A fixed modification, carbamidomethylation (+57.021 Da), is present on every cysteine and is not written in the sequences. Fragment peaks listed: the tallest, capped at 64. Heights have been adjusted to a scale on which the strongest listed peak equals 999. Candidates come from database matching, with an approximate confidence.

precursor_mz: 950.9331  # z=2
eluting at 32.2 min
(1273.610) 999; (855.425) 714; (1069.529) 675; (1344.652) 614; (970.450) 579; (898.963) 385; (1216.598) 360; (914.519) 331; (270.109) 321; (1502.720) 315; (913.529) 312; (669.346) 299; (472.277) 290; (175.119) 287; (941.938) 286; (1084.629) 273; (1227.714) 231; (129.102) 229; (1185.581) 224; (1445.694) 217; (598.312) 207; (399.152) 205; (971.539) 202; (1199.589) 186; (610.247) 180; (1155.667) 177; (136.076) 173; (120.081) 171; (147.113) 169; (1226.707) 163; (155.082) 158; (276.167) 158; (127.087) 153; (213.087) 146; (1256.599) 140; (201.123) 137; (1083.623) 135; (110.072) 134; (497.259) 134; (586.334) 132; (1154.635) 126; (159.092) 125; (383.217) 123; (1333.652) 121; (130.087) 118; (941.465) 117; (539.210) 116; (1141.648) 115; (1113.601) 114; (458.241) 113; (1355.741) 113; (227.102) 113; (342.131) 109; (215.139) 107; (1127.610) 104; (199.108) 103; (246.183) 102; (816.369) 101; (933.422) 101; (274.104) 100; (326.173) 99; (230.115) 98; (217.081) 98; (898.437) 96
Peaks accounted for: 110.072: imm. H, 120.081: imm. F, 127.087: a(2), 155.082: b(2), 159.092: imm. W, 175.119: y(1), 213.087: int PD, 230.115: int GTA, 270.109: b(3), 342.131: int PDE, 383.217: y(3), 399.152: b(4), 497.259: y(4), 539.210: b(6)-H2O, 598.312: y(5), 610.247: b(7)-H2O, 669.346: y(6), 855.425: y(7), 941.938: precursor-H2O²⁺, 970.450: y(8), 1069.529: y(9), 1216.598: y(10), 1256.599: y(11)-NH3, 1273.610: y(11), 1344.652: y(12), 1445.694: y(13), 1502.720: y(14)
ID: GPDEGTAGFVDWATNHAR - 99%
PTMs: none; Elemental formula: C82H117N25O28; Calculated monoisotopic mass: 1899.8500 Da; Explained intensity: 57%; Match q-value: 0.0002; Source protein: NAD-specific glutamate dehydrogenase (GDH2, P33327); Location: 678-695; Cleavage: one end was not made by the enzyme

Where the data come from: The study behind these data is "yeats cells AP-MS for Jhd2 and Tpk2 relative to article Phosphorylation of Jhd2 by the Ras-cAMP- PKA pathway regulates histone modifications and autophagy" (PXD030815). Sample source (organism): Saccharomyces cerevisiae. Recorded for this sample: material: affinity-purified protein complexes from cell lysate; medium: YPD rich medium; time: grown to OD600 1.0; extract: anti-FLAG or IgG bead affinity purification, on-bead trypsin digest. Cleavage enzyme: trypsin. Fragment spectra were generated by HCD and measured on Q Exactive HF.